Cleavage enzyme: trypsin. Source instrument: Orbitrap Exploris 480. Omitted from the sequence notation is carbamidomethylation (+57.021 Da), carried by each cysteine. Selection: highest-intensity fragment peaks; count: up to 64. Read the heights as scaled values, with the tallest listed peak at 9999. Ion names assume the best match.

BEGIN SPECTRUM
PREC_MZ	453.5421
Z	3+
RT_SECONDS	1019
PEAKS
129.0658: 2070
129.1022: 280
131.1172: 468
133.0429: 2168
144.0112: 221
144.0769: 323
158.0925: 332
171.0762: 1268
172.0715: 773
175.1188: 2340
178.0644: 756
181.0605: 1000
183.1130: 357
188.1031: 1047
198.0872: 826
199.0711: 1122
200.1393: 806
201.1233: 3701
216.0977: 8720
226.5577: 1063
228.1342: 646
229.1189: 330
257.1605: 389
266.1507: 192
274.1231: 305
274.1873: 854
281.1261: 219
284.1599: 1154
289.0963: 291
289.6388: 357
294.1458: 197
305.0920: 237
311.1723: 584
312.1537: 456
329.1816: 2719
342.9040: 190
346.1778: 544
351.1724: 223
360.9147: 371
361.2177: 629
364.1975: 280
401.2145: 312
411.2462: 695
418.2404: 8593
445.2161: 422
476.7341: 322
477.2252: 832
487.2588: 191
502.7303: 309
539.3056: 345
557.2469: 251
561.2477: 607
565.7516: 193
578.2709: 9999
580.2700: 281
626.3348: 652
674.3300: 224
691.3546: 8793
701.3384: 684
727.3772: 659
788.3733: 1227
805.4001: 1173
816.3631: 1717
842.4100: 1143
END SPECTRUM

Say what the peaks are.
m/z 175.1188: y1 +R
m/z 274.1873: y2 +V
m/z 411.2462: y3 +H
m/z 539.3056: y4 +Q
m/z 626.3348: y5 +S
m/z 727.3772: y6 +T
m/z 364.1975: y6^2+
m/z 842.4100: y7 +D
m/z 565.7516: y9^2+ +CQ
m/z 229.1189: b2 +DL
m/z 158.0925: y1-NH3
m/z 257.1605: y2-NH3
m/z 476.7341: y8-H2O^2+
m/z 477.2252: y8-NH3^2+
m/z 557.2469: y9-NH3^2+
m/z 201.1233: a2
m/z 133.0429: immonium C(cam)

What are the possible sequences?
#1 DLCQDTSQHVR 0.99
Another precursor seems to contribute: TNLCGSVR [z=2] - b2 216.0977, b3 329.1816, y3 361.2177, y4 418.2404, y5 578.2709, y6 691.3546, y7 805.4001